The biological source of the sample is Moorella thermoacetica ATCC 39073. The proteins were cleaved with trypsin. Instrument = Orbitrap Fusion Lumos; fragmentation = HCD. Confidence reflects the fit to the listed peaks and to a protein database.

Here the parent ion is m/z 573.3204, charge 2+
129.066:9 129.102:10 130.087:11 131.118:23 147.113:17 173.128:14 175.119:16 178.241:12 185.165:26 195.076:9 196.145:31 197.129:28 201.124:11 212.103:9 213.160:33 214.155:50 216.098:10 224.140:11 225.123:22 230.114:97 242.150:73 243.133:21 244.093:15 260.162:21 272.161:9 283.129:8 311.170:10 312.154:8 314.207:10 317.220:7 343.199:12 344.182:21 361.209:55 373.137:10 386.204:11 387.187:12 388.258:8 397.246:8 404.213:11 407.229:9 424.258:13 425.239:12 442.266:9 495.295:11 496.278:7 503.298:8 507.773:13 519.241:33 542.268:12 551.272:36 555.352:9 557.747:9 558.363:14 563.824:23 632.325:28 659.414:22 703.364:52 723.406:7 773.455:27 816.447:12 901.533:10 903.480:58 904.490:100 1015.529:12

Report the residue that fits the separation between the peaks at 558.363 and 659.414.
Delta = 101.051; match: threonine (T) (residue mass 101.048).

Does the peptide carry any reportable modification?
None.

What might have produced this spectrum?
1. LQMNTGLAAVK (confidence 0.99)

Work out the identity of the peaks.
  147.113 y1
  317.220 y3
  388.258 y4
  558.363 y6
  659.414 y7
  773.455 y8
  904.490 y9
  242.150 b2
  129.102 y1-H2O
  130.087 y1-NH3
  1015.529 y10-NH3
  507.773 y10-H2O^2
  224.140 b2-H2O
  225.123 b2-NH3
  214.155 a2
  272.161 internal TGL
  343.199 internal TGLA
  386.204 internal NTGL
Looks chimeric with: QISLAIDQEK/2 at m/z 572.81, with y3 404.213, b4 442.266, y4 519.241, y5 632.325, y6 703.364, y7 816.447, y8 903.480